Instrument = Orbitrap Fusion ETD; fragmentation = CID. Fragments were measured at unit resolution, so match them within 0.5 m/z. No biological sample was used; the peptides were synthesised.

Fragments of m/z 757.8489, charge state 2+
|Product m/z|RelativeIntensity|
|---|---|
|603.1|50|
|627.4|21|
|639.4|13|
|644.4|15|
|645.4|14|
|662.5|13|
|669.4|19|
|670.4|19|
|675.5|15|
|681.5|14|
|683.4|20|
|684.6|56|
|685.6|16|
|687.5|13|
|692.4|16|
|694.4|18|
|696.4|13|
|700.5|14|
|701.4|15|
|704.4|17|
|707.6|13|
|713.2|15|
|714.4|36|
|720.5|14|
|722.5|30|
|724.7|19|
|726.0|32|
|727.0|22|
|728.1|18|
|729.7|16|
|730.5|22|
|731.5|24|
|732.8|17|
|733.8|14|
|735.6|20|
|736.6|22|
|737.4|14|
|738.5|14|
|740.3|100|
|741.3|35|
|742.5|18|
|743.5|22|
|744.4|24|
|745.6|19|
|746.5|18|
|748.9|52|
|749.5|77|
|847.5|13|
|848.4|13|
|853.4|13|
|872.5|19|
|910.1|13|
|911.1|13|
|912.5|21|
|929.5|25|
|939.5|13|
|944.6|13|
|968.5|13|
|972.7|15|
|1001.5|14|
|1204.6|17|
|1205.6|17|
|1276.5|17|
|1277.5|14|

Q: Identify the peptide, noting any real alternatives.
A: THLYFLHYEYE - 99%

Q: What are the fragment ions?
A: 740.3: y5; 684.6: b10 2+; 748.9: p-H2O 2+; 603.1: y4 or b9 2+; 741.3: y5 iso1; 912.5: b7; 1204.6: b9; 1276.5: y9; 644.4: b5-H2O; 1277.5: y9 iso1; 662.5: b5; 707.6: y10 2+; 853.4: y6

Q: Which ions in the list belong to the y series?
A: y5, y6, y9 and y10.

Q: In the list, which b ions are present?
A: b5, b7, b9 and b10.

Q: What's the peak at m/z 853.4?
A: The ion y6 gives the peak at m/z 853.4; it corresponds to the last 6 residues (LHYEYE), charge 1+.